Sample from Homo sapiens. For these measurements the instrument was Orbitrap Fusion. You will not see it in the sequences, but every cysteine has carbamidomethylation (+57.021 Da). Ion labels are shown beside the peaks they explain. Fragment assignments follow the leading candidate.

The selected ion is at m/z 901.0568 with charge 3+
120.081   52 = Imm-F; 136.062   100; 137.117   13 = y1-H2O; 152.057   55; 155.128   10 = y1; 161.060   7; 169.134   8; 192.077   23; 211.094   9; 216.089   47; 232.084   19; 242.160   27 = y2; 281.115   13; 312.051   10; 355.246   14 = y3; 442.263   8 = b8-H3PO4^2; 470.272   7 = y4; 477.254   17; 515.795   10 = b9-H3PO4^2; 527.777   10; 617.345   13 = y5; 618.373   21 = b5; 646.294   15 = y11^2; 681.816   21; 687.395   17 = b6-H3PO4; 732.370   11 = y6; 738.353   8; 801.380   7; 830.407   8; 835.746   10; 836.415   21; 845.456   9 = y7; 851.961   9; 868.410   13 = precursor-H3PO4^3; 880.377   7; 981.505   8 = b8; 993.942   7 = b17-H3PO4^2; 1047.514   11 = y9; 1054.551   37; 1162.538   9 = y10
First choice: SDLR[+10.0083]K[+8.0142]S[+79.9663]PVFS[+79.9663]DEDSDLDFDISK[+8.0142]
Chance of being right: 90%
Could also be: S[+79.9663]DLR[+10.0083]K[+8.0142]SPVFS[+79.9663]DEDSDLDFDISK[+8.0142] (confidence 5%)
Theoretical neutral mass: 2700.1455 Da | Precursor error: +1.1 ppm | Backbone bonds with an ion: 12 of 21 | Protein: U3 small nucleolar ribonucleoprotein protein MPP10 (MPHOSPH10, O00566) | Position in protein: 158-179 | Order taken from the database: S1-K5, S6-V8, F9-D11, S14-D15